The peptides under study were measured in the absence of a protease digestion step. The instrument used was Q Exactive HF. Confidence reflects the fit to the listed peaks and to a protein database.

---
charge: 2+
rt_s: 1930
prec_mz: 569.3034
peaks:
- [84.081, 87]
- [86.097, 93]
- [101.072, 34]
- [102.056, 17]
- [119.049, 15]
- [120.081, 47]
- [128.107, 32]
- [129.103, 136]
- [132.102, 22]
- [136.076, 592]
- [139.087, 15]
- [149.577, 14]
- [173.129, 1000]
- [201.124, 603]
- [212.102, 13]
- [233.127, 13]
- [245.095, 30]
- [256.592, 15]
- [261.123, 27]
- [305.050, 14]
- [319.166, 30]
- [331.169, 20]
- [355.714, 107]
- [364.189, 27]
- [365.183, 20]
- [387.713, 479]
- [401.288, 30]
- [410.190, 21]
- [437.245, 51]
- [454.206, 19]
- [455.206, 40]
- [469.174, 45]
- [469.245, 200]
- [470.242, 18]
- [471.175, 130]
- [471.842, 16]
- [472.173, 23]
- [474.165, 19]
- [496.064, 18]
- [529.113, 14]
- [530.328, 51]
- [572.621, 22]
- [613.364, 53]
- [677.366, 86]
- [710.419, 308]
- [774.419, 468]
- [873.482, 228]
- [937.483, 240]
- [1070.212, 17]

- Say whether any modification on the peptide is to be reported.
  Yes, oxidation on M5.

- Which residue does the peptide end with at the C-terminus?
  The residue is leucine or isoleucine (L/I).

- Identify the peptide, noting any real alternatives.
  TVYPM(ox)ERLL
Reliability: 0.99

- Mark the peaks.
  173.129  a2
201.124  b2
136.076  Y immonium
387.713  y6^2+
774.419  y6
710.419  y6-64
937.483  y7
873.482  y7-64
469.245  y7^2+
355.714  y6-64^2+
86.097  L/I immonium
677.366  y5
613.364  y5-64
530.328  y4
437.245  y7-64^2+
245.095  int PM(ox)
401.288  y3
364.189  b3
261.123  int YP
132.102  y1
102.056  E immonium
233.127  int YP-28

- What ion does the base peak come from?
  The m/z 173.129 peak is a2, meaning the first 2 residues (TV), charge 1+, minus CO.

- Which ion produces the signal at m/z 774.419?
  m/z 774.419 = y6; the last 6 residues (PMERLL), charge 1+.

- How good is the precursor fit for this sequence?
  Error +2.0 ppm vs. calculated m/z 569.3023.